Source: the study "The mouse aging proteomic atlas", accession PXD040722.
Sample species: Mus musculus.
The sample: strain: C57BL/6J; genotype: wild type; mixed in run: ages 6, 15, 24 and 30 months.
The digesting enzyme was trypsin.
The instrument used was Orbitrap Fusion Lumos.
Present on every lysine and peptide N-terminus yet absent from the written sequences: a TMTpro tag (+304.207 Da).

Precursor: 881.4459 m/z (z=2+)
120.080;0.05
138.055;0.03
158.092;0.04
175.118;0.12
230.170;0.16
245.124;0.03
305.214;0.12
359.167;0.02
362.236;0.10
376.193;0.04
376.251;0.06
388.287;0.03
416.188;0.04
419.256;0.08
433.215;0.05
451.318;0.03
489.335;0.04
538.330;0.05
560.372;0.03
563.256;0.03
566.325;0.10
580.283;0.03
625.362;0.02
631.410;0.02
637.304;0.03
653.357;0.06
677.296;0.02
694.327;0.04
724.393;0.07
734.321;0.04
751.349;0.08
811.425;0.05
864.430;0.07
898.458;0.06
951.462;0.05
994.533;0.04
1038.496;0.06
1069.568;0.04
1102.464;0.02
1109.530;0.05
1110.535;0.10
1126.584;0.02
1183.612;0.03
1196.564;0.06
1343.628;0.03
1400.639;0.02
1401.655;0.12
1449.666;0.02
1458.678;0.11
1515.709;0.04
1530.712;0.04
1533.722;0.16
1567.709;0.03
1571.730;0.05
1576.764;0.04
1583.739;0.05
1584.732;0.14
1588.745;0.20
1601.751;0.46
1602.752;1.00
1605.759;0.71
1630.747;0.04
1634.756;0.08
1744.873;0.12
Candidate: GGFSASSLGGGFGGGSR
Conf.: confident, 99%
Chemical formula: C69[13C]7H117N21[15N]2O25; Theoretical neutral mass: 1760.8767 Da; Matched intensity: 29%; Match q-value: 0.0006; Stretches of unproven order: G14-S16
Ion assignments: 175.118 y1+, 376.193 y4+, 433.215 y5+, 580.283 y6+, 637.304 y7+, 694.327 y8+, 751.349 y9+, 864.430 y10+, 951.462 y11+, 1038.496 y12+, 1109.530 y13+, 1196.564 y14+, 1343.628 y15+, 362.236 b1+, 419.256 b2+, 566.325 b3+, 653.357 b4+, 724.393 b5+, 811.425 b6+, 898.458 b7+, 158.092 y1-NH3+, 245.124 y2-NH3+, 359.167 y4-NH3+, 416.188 y5-NH3+, 563.256 y6-NH3+, 677.296 y8-NH3+, 734.321 y9-NH3+, 538.330 a3+, 625.362 a4+, 120.080 immonium F, 305.214 whole tag